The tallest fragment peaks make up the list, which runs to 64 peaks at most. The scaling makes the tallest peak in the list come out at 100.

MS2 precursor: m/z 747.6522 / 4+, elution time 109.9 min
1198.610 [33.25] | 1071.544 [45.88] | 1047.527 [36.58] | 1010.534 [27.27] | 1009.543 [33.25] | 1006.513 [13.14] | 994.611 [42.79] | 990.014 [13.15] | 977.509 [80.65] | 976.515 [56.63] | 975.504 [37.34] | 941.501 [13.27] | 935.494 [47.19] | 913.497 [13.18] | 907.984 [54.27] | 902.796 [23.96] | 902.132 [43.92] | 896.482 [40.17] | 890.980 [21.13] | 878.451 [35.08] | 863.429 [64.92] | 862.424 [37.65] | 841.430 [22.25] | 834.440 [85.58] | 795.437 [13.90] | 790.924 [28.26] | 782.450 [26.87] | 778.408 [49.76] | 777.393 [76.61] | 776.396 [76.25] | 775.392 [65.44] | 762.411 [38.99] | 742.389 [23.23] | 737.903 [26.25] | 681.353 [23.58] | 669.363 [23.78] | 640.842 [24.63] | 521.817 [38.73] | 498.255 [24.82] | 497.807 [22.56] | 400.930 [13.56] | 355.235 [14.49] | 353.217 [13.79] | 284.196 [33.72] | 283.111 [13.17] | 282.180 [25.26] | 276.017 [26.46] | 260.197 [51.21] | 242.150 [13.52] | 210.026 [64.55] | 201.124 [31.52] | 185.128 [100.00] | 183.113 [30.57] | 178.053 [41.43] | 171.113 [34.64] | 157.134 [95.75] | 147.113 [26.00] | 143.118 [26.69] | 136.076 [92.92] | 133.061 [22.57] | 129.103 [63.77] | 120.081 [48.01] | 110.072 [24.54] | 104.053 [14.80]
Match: ALVAIGTHDLDTLSGPFTYTAKRPSDIK
Assignment confidence: fairly confident, 90%
Next best: -
Molecular formula: C134H215N35O42; Calculated monoisotopic mass: 2986.5764 Da; Matched intensity: 36%; Bonds covered: 11 of 27; Protein: Phenylalanine--tRNA ligase beta subunit (FARSB, Q9NSD9); Position in protein: 155-182; Neutral mass: 2986.580 Da; Residues the ladder does not order: A1-L2, I5-H8, D9-D11, P16-D26
Fragment matches: [(147.113, "y1 +K"), (260.197, "y2 +I"), (762.411, "y13(2+)"), (790.924, "y14(2+) +G"), (834.440, "y15(2+) +S"), (890.980, "y16(2+) +L"), (941.501, "y17(2+) +T"), (742.389, "y20(3+) +DLD"), (878.451, "y24(3+)"), (902.132, "y25(3+) +A"), (185.128, "b2 +AL"), (284.196, "b3 +V"), (355.235, "b4 +A"), (129.103, "y1-H2O"), (990.014, "y18-H2O(2+)"), (157.134, "a2"), (242.150, "internal-AIG"), (110.072, "imm H"), (120.081, "imm F"), (136.076, "imm Y")]

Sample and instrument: The sample was obtained from Homo sapiens. UPS1 standard protein mixture spiked at 100, 300 or 600 fmol; shotgun LC-MS/MS on a Q Exactive. Sample details: material: UPS1 protein standard spike-in; dose: 600 fmol UPS1; method: Q Exactive shotgun LC-MS/MS. Peptides were generated by digestion with trypsin. The experiment used HCD for fragmentation.